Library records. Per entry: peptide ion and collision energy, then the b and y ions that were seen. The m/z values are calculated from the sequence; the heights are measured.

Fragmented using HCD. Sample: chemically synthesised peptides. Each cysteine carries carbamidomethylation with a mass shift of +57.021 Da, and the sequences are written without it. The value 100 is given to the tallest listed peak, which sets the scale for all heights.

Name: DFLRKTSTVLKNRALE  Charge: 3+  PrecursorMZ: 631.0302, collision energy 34
148.060	73	y1
261.145	20	y2
263.103	20	b2
365.714	20	y6++
381.219	10	b6++
422.256	22	y7++
471.790	7	y8++
488.283	7	y4
522.314	5	y9++
524.793	10	b9++
532.288	7	b4
565.830	7	y10++
602.326	83	y5
616.354	10	y11++
645.382	7	b11++
660.383	5	b5
730.421	100	y6
761.430	5	b6
814.994	7	y14++
815.973	12	b14++
843.505	98	y7
848.462	5	b7
872.515	10	b15++
942.573	17	y8
949.510	7	b8
1048.579	12	b9
1161.663	10	b10

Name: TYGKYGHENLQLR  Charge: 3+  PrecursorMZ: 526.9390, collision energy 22
265.118	10	b2
404.193	4	b7++
468.714	4	b8++
525.736	3	b9++
565.291	6	y9++
629.339	3	y10++
643.389	5	y5
657.849	100	y11++
739.381	10	y12++
772.431	4	y6

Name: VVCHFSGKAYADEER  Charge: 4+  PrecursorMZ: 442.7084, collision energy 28
175.119	5	y1
199.144	8	b2
304.162	11	y2
391.669	4	y6++
427.188	2	y7++
433.204	10	y3
470.553	27	y12+++
491.235	3	y8++
496.234	1	b4
519.746	5	y9++
523.897	100	y13+++
548.231	18	y4
556.919	95	y14+++
563.262	15	y10++
619.268	30	y5
636.796	26	y11++
705.326	27	y12++
782.332	16	y6
785.341	5	y13++
853.369	10	y7
1125.517	1	y10

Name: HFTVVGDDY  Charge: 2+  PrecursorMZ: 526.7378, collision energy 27
182.081	85	y1
285.135	24	b2
292.663	3	b5++
297.108	47	y2
321.174	2	b6++
386.182	9	b3
412.135	3	y3
469.157	6	y4
485.251	41	b4
568.225	8	y5
584.319	69	b5
641.341	14	b6
756.367	38	b7
871.394	100	b8

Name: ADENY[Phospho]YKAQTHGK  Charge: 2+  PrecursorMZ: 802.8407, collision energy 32
147.113	5	y1
187.071	23	b2
204.134	52	y2
316.114	15	b3
341.193	50	y3
385.219	1	y7++
430.157	19	b4
442.241	39	y4
570.299	29	y5
588.266	15	y9++
641.337	100	y6
645.287	35	y10++
673.187	64	b5
709.809	37	y11++
729.788	10	b12++
767.322	27	y12++
769.432	53	y7
836.250	11	b6
932.495	70	y8
964.345	4	b7
1035.382	11	b8
1163.441	10	b9
1175.525	20	y9
1264.488	5	b10
1289.567	8	y10
1401.547	8	b11

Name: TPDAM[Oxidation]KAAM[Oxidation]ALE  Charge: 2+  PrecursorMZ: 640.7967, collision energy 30
148.060	24	y1
199.108	25	b2
261.145	38	y2
314.135	17	b3
332.182	4	y3
385.172	10	b4
475.210	21	b9++
510.728	100	b10++
532.207	10	b5
567.270	35	b11++
590.273	40	y11++
660.302	7	b6
731.339	10	b7
749.386	13	y7
802.376	15	b8
896.422	6	y8
949.412	7	b9
967.459	11	y9
1020.449	25	b10
1082.486	15	y10
1133.533	6	b11

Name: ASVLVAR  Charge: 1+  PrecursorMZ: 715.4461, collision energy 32
175.119	97	y1
246.156	15	y2
258.145	49	b3
345.224	16	y3
371.229	100	b4
458.309	8	y4
470.297	32	b5

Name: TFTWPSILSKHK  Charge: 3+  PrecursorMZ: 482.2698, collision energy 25
147.113	4	y1
249.123	37	b2
284.172	7	y2
306.695	3	y5++
350.171	6	b3
406.753	1	y7++
412.267	2	y3
455.279	83	y8++
499.299	10	y4
536.250	1	b4
548.319	30	y9++
598.843	100	y10++
612.383	12	y5
649.848	2	b11++
672.377	12	y11++
725.467	4	y6
812.499	4	y7
909.552	52	y8

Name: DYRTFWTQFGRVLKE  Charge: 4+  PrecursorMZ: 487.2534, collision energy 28
148.060	12	y1
268.627	4	b4++
276.155	13	y2
342.161	3	b5++
351.219	6	y6++
359.873	9	y9+++
421.900	7	y10+++
424.753	20	y7++
435.199	20	b3
488.782	30	y8++
536.246	21	b4
539.306	100	y9++
556.639	26	y13+++
600.318	56	b14+++
610.993	6	y14+++
632.346	47	y10++
683.315	58	b5
701.430	16	y6
848.499	20	y7
869.394	14	b6

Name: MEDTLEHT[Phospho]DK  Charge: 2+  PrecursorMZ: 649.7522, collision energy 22
147.113	22	y1
261.090	57	b2
262.140	30	y2
376.117	35	b3
477.165	24	b4
519.711	91	y8++
580.213	27	y4
584.232	42	y9++
709.255	31	y5
822.339	24	y6
856.351	22	b7
923.387	33	y7
1037.365	17	b8
1038.414	100	y8
1152.391	19	b9
1167.457	19	y9